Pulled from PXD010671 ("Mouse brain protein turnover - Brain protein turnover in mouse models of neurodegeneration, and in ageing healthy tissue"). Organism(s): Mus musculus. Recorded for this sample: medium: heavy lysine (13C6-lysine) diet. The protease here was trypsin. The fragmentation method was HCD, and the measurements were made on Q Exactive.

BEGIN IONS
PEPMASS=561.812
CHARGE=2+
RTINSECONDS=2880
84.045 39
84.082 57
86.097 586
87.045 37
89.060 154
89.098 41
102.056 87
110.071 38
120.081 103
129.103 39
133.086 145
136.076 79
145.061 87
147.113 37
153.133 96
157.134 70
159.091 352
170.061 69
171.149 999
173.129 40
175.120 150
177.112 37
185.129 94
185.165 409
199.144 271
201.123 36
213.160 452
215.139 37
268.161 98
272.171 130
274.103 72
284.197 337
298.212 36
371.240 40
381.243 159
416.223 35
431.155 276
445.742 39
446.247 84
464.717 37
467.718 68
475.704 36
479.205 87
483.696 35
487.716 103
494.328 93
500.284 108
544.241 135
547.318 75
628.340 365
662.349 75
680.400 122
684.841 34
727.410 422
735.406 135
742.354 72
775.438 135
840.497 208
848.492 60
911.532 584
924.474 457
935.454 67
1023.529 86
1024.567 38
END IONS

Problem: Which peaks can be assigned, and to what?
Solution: {"153.133": "y1 +K(+6)", "268.161": "y2 +D", "381.243": "y3 +L", "494.328": "y4 +L", "680.400": "y5 +W", "924.474": "y7 +DE", "199.144": "b2 +VV", "171.149": "a2", "431.155": "DEW internal", "544.241": "DEWL internal", "84.045": "imm E-H2O", "86.097": "imm L/I", "102.056": "imm E", "159.091": "imm W"}

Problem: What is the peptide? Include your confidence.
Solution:
- VVDEWLLDK(+6) [very strong]

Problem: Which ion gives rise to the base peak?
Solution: m/z 171.149, ion a2, the first 2 residues (VV), charge 1+, minus CO.

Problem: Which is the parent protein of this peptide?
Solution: Neurexin-1 (Nrxn1, Q9CS84), residues 1268 to 1276; number of other genes with the same peptide: 2.

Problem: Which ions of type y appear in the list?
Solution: y1, y2, y3, y4, y5 and y7.

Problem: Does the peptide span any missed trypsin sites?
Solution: No missed cleavages.